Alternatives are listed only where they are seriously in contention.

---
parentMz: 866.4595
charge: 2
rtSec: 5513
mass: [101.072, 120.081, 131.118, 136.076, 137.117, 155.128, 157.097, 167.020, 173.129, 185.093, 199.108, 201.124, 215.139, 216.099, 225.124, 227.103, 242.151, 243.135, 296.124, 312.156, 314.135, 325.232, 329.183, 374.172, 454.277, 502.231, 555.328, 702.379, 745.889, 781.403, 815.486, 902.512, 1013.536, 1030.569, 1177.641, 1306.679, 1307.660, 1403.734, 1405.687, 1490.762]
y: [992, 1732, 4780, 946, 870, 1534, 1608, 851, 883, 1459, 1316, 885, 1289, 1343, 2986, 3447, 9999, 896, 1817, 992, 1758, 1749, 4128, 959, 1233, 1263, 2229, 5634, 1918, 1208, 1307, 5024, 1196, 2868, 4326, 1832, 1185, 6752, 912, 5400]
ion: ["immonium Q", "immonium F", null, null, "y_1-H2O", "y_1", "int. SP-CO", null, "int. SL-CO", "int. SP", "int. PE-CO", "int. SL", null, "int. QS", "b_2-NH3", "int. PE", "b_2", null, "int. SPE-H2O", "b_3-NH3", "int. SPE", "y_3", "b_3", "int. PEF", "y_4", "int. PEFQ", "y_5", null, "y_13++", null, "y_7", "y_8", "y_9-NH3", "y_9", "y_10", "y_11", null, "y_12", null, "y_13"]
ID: LQSPEFQSLFTEGLK(+8.01) - firm
Formula: C73[13C]6H122N16[15N]2O25
Cleavages seen: 11 of 14
Protein's organism: Homo sapiens
Precursor neutral mass: 1730.904 Da

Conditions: The material is from Homo sapiens. The sample: strain: SNU-16; material: cells; health: stomach cancer; fraction: fraction 6. Proteolysis: trypsin. Acquisition: HCD on Q Exactive.